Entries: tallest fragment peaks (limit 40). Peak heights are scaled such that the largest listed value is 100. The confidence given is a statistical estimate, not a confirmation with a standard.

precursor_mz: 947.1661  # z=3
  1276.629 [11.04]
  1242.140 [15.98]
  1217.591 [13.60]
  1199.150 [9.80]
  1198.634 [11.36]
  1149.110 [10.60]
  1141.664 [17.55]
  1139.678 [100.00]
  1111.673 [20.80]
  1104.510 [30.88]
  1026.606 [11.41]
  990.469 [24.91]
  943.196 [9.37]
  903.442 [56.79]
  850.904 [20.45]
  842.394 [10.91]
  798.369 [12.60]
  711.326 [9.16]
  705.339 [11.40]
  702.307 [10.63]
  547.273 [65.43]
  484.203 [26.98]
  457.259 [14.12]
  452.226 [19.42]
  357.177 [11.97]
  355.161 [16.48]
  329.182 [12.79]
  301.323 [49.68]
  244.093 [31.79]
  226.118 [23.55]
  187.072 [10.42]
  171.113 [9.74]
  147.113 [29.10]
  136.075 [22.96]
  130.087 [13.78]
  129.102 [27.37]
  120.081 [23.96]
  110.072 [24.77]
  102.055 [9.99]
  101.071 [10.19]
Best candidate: DAGLSVTLRIIPQEELNSPTSAPSSEK (confidence 0.90)
PTMs: none; Molecular formula: C121H203N33O45; Calculated monoisotopic mass: 2838.4611 Da; Mass error: +5.4 ppm; Explained intensity: 76%; Neutral mass: 2838.476 Da; Stretches of unproven order: D1-A2, T7-R9, P12-E15, P19-T20, S21-A22, P23-E26
Ions assigned:
immonium Q	101.07
immonium E	102.06
y1-H2O	129.10
y1-NH3	130.09
y1	147.11
GL internal	171.11
b2	187.07
PQ internal	226.12
b3	244.09
a4	329.18
PQE internal	355.16
b4	357.18
y9++	452.23
b9++	457.26
PQEE internal	484.20
y5	547.27
y7	705.34
PQEELN internal	711.33
y16-NH3++	842.39
y16++	850.90
y9	903.44
y10	990.47
b10	1026.61
y11	1104.51
b11	1139.68
y21++	1149.11
y22++	1198.63
y12	1217.59
y23++	1242.14

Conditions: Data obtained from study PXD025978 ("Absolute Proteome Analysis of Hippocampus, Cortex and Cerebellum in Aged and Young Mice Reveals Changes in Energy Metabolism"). The sample was sourced from Mus musculus. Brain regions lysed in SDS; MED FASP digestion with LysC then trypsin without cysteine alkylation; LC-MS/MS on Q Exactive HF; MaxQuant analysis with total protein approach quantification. Digestion of the proteins employed trypsin. Instrument used: Q Exactive HF. Fragmentation used: HCD.